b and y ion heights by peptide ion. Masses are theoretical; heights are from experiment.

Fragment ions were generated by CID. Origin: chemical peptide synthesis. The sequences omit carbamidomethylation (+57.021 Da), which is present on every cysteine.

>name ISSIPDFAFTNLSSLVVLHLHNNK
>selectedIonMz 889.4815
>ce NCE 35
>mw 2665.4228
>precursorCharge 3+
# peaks
918.5099 ... 0.500 = y16++
954.0285 ... 0.750 = y17++
1027.5627 ... 0.500 = y18++
1233.6606 ... 1.000 = y22++

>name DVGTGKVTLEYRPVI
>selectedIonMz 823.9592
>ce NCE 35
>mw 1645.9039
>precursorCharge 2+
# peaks
272.1241 ... 0.010 = b3+
328.2231 ... 0.070 = y3+
329.1819 ... 0.010 = b7++
373.1718 ... 0.050 = b4+
430.1932 ... 0.040 = b5+
484.3242 ... 0.110 = y4+
545.3188 ... 0.010 = y9++
558.2882 ... 0.080 = b6+
609.3663 ... 0.070 = y10++
637.8770 ... 0.120 = y11++
647.3875 ... 0.620 = y5+
657.3566 ... 0.360 = b7+
660.3513 ... 0.180 = b12++
688.4008 ... 0.120 = y12++
708.8777 ... 0.070 = b13++
716.9116 ... 0.420 = y13++
758.4043 ... 0.710 = b8+
766.4457 ... 0.880 = y14++
776.4301 ... 0.390 = y6+
871.4883 ... 0.080 = b9+
889.5142 ... 0.270 = y7+
990.5618 ... 1.000 = y8+
1000.5309 ... 0.220 = b10+
1089.6302 ... 0.690 = y9+
1163.5942 ... 0.050 = b11+
1217.7252 ... 0.070 = y10+
1274.7467 ... 0.140 = y11+
1319.6954 ... 0.150 = b12+
1375.7944 ... 0.010 = y12+
1432.8158 ... 0.030 = y13+

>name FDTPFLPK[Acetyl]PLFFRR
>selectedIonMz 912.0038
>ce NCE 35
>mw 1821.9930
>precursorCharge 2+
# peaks
551.8297 ... 0.020 = y8++
608.2715 ... 0.020 = b5+
681.9059 ... 0.020 = y10++
730.4323 ... 0.050 = y11++
780.9561 ... 1.000 = y12++
818.4083 ... 0.010 = b7+
1085.5667 ... 0.050 = b9+
1102.6520 ... 0.020 = y8+

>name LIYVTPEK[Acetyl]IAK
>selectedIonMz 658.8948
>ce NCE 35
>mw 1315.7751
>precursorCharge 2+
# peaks
218.1499 ... 0.030 = y2+
227.1754 ... 0.110 = b2+
331.2340 ... 0.030 = y3+
364.2211 ... 0.050 = y6++
390.2387 ... 0.290 = b3+
414.7449 ... 0.030 = y7++
489.3072 ... 0.290 = b4+
493.7815 ... 0.020 = b8++
501.3395 ... 0.030 = y4+
545.8108 ... 0.590 = y9++
585.8421 ... 0.020 = b10++
590.3548 ... 0.370 = b5+
602.3528 ... 0.060 = y10++
630.3821 ... 0.250 = y5+
687.4076 ... 0.010 = b6+
727.4349 ... 0.860 = y6+
816.4502 ... 0.020 = b7+
828.4825 ... 1.000 = y7+
927.5510 ... 0.330 = y8+
986.5557 ... 0.030 = b8+
1090.6143 ... 0.540 = y9+
1099.6398 ... 0.110 = b9+
1170.6769 ... 0.190 = b10+

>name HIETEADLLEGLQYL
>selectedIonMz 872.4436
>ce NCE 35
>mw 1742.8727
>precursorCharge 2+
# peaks
295.1652 ... 0.050 = y2+
423.2238 ... 0.080 = y3+
511.7613 ... 0.020 = b9++
536.3079 ... 0.010 = y4+
576.2826 ... 0.030 = b10++
593.3293 ... 0.070 = y5+
604.7933 ... 0.100 = b11++
610.2831 ... 0.030 = b5+
661.3353 ... 0.130 = b12++
681.3203 ... 0.050 = b6+
722.3719 ... 0.210 = y6+
725.3646 ... 0.060 = b13++
796.3472 ... 0.060 = b7+
806.8963 ... 1.000 = b14++
835.4560 ... 0.180 = y7+
909.4312 ... 0.230 = b8+
948.5400 ... 0.040 = y8+
1022.5153 ... 0.380 = b9+
1063.5670 ... 0.030 = y9+
1134.6041 ... 0.030 = y10+
1151.5579 ... 0.360 = b10+
1208.5793 ... 0.090 = b11+
1321.6635 ... 0.290 = b12+
1449.7220 ... 0.190 = b13+

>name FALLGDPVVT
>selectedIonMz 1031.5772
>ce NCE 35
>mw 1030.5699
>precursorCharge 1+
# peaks
415.2551 ... 0.090 = y4+
445.2809 ... 0.010 = b4+
530.2820 ... 0.010 = y5+
587.3035 ... 0.030 = y6+
617.3293 ... 0.130 = b6+
700.3876 ... 0.060 = y7+
813.4505 ... 0.360 = b8+
884.5088 ... 0.050 = y9+
912.5189 ... 1.000 = b9+

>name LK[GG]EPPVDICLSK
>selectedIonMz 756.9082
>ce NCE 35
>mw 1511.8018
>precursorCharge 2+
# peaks
356.2292 ... 0.170 = b2+
447.2400 ... 0.050 = b7++
485.2718 ... 0.620 = b3+
507.2596 ... 0.050 = y4+
514.7759 ... 0.010 = y9++
582.3246 ... 0.010 = b4+
583.7974 ... 0.020 = b9++
620.3436 ... 0.080 = y5+
679.3774 ... 0.010 = b5+
700.3661 ... 0.080 = y11++
735.3705 ... 0.060 = y6+
778.4457 ... 0.030 = b6+
893.4727 ... 0.040 = b7+
931.4918 ... 0.050 = y8+
1006.5568 ... 0.040 = b8+
1028.5444 ... 1.000 = y9+
1157.5870 ... 0.370 = y10+
1279.6715 ... 0.010 = b10+
1366.7035 ... 0.010 = b11+

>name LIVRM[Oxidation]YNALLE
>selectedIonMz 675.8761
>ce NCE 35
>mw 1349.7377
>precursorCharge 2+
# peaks
227.1754 ... 0.020 = b2+
261.1445 ... 0.110 = y2+
374.2286 ... 0.030 = y3+
396.7255 ... 0.040 = b6++
445.2657 ... 0.020 = y4+
482.3449 ... 0.170 = b4+
489.2655 ... 0.080 = b8++
545.8075 ... 0.710 = b9++
559.3086 ... 0.030 = y5+
562.7921 ... 0.040 = y9++
602.3495 ... 1.000 = b10++
619.3341 ... 0.020 = y10++
629.3803 ... 0.070 = b5+
792.4437 ... 0.030 = b6+
906.4866 ... 0.050 = b7+
977.5237 ... 0.140 = b8+
1025.5084 ... 0.020 = y8+
1090.6078 ... 0.450 = b9+
1124.5769 ... 0.020 = y9+
1203.6918 ... 0.030 = b10+

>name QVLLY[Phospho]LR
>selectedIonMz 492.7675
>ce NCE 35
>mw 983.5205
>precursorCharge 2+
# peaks
175.1190 ... 0.030 = y1+
228.1343 ... 0.130 = b2+
288.2030 ... 0.250 = y2+
322.6620 ... 0.070 = y4++
341.2183 ... 0.080 = b3+
379.2040 ... 0.890 = y5++
454.3024 ... 0.050 = b4+
531.2327 ... 1.000 = y3+
644.3167 ... 0.520 = y4+
757.4008 ... 0.420 = y5+
810.4161 ... 0.010 = b6+
856.4692 ... 0.010 = y6+

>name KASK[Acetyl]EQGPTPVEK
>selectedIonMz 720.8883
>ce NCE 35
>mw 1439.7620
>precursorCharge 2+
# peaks
276.1554 ... 0.200 = y2+
287.1714 ... 0.010 = b3+
375.2238 ... 0.050 = y3+
428.2322 ... 0.030 = y8++
434.7298 ... 0.010 = b8++
457.2769 ... 0.090 = b4+
472.2766 ... 0.940 = y4+
533.7800 ... 0.030 = b10++
573.3243 ... 0.040 = y5+
577.8062 ... 0.030 = y10++
583.3142 ... 0.040 = b11++
586.3195 ... 0.170 = b5+
621.3223 ... 0.060 = y11++
647.8355 ... 0.120 = b12++
656.8408 ... 0.230 = y12++
670.3770 ... 0.240 = y6+
714.3781 ... 0.180 = b6+
727.3985 ... 0.190 = y7+
771.3995 ... 0.120 = b7+
855.4570 ... 0.220 = y8+
868.4523 ... 0.020 = b8+
969.5000 ... 1.000 = b9+
984.4996 ... 0.300 = y9+
1066.5527 ... 0.040 = b10+
1154.6052 ... 0.110 = y10+
1165.6212 ... 0.520 = b11+
1241.6372 ... 0.400 = y11+
1294.6637 ... 0.390 = b12+
1312.6743 ... 0.420 = y12+

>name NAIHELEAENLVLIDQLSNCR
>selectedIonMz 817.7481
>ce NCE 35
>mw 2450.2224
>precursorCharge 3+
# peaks
335.1496 ... 0.262 = y2+
449.1925 ... 0.428 = y3+
503.2427 ... 0.024 = y8++
504.2433 ... 0.024 = b9++
536.2245 ... 0.762 = y4+
559.7848 ... 0.048 = y9++
561.2647 ... 0.071 = b10++
609.3190 ... 0.071 = y10++
617.8068 ... 0.333 = b11++
649.3086 ... 0.143 = y5+
667.3409 ... 0.357 = b12++
723.8830 ... 0.357 = b13++
777.3672 ... 0.095 = y6+
780.4250 ... 0.476 = b14++
787.4037 ... 0.024 = y13++
807.3995 ... 0.048 = b7+
837.9385 ... 0.095 = b15++
892.3942 ... 0.333 = y7+
901.9678 ... 0.262 = b16++
943.9857 ... 0.024 = y16++
958.5098 ... 1.000 = b17++
1002.0258 ... 0.738 = b18++
1005.4782 ... 0.143 = y8+
1007.4792 ... 0.048 = b9+
1059.0472 ... 0.810 = b19++
1118.5623 ... 0.190 = y9+
1121.5222 ... 0.048 = b10+
1139.0626 ... 0.143 = b20++
1217.6307 ... 0.024 = y10+
1234.6062 ... 0.048 = b11+
1333.6747 ... 0.095 = b12+
1446.7587 ... 0.024 = b13+

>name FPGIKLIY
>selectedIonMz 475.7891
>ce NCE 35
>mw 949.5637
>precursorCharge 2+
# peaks
182.0812 ... 0.300 = y1+
245.1284 ... 0.110 = b2+
295.1652 ... 0.040 = y2+
302.1499 ... 0.020 = b3+
385.2522 ... 0.140 = b7++
402.2549 ... 1.000 = y7++
415.2340 ... 0.040 = b4+
536.3442 ... 0.070 = y4+
543.3289 ... 0.030 = b5+
649.4283 ... 0.020 = y5+
656.4130 ... 0.070 = b6+
706.4498 ... 0.380 = y6+
769.4971 ... 0.630 = b7+
803.5026 ... 0.100 = y7+

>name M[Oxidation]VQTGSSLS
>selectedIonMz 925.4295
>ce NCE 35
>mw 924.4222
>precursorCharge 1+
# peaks
375.1697 ... 0.031 = b3+
476.2173 ... 0.031 = b4+
533.2388 ... 0.062 = b5+
551.2672 ... 0.135 = y6+
620.2708 ... 0.156 = b6+
679.3257 ... 0.156 = y7+
707.3029 ... 0.115 = b7+
778.3941 ... 0.010 = y8+
820.3869 ... 1.000 = b8+